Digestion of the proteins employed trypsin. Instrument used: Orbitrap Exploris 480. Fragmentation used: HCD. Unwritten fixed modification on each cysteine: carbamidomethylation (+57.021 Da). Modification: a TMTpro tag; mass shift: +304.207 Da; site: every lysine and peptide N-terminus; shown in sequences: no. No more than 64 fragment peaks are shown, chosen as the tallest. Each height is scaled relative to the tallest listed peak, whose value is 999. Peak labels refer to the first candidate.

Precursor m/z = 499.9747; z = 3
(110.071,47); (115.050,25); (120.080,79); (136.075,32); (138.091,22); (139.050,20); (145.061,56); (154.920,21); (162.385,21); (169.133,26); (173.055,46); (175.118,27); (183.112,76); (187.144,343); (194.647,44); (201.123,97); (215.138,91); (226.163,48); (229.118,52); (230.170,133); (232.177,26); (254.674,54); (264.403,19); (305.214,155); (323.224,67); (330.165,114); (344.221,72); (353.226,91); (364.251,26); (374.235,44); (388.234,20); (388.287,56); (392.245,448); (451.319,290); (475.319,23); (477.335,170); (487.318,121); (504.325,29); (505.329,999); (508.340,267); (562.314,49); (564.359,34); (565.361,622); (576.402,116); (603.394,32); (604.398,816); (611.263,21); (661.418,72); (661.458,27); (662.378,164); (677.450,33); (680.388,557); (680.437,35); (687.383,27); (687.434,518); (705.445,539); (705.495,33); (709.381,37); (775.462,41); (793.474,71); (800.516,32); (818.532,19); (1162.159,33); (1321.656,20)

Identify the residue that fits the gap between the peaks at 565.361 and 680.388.
A residue mass of 115.027, that of aspartate (D), matches the observed gap of 115.027.

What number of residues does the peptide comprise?
Residues: 9.

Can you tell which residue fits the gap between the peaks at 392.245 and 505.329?
For a gap of 113.084, the match is leucine or isoleucine (L/I), with residue mass 113.084.

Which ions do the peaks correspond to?
115.050 -> internal GG, 145.061 -> internal DG-CO, 173.055 -> internal DG, 183.112 -> internal VT-H2O, 187.144 -> internal TL-CO, 201.123 -> internal VT, 215.138 -> internal TL, 226.163 -> y1++, 229.118 -> internal LD, 254.674 -> y2++, 305.214 -> tag ion, 330.165 -> internal TLD, 364.251 -> a1, 388.234 -> y5-H2O++, 392.245 -> b1, 451.319 -> y1, 477.335 -> a2, 487.318 -> b2-H2O, 505.329 -> b2, 508.340 -> y2, 565.361 -> y3, 576.402 -> a3, 604.398 -> b3, 662.378 -> y4-H2O, 677.450 -> a4, 680.388 -> y4, 687.434 -> b4-H2O, 705.445 -> b4, 775.462 -> y5-H2O, 793.474 -> y5, 800.516 -> b5-H2O, 818.532 -> b5

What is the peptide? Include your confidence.
SIVTLDGGK - firm

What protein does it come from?
Fatty acid-binding protein, heart (FABP3, P05413), residues 83 to 91.

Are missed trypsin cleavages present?
No missed cleavages.

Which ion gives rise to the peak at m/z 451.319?
m/z 451.319 = y1; the last residue (K), charge 1+.